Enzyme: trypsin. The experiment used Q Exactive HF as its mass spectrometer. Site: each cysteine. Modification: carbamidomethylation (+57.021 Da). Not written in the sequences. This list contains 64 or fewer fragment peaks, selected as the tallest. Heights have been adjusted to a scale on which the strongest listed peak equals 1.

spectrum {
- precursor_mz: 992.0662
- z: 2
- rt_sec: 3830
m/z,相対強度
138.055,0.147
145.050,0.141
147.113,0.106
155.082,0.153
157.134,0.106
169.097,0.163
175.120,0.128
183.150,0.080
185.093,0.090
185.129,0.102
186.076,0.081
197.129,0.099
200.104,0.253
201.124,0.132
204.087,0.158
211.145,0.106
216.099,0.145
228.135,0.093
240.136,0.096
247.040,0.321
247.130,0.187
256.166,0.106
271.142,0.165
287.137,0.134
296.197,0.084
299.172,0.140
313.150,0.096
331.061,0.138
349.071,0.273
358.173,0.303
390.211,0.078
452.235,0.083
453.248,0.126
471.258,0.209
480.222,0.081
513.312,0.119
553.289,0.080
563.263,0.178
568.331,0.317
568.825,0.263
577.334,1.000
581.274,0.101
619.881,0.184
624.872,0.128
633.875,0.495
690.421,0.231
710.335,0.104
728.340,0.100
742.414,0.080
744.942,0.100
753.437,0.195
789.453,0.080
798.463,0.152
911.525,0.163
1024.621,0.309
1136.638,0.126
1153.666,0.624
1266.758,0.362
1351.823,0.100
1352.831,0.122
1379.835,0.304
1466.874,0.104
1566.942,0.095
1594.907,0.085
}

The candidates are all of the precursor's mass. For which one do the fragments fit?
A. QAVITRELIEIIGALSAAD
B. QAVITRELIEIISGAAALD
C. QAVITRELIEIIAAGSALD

Result: B, QAVITRELIEIISGAAALD. Ion matches (b and y): 11 for A, 14 for B and 12 for C.

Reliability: almost certain, 98%
Peak annotations: 577.33 [b10++], 1153.67 [b10+], 633.88 [b11++], 1266.76 [b11+], 568.33 [b10-H2O++], 1024.62 [b9+], 1379.84 [b12+], 568.83 [b10-NH3++], 200.10 [b2+], 690.42 [b12++], 753.44 [b14-H2O++], 247.13 [y2+], 271.14 [GAAA internal], 911.53 [b8+], 798.46 [b7+], 216.10 [SGA internal], 299.17 [b3+], 287.14 [SGAA internal], 201.12 [IS internal], 624.87 [b11-H2O++], 1136.64 [b10-NH3+], 513.31 [b5+], 256.17 [AAL internal], 157.13 [AL-CO internal], 1466.87 [b13+], 185.13 [AL internal], 1594.91 [b15+], 789.45 [b15-NH3++]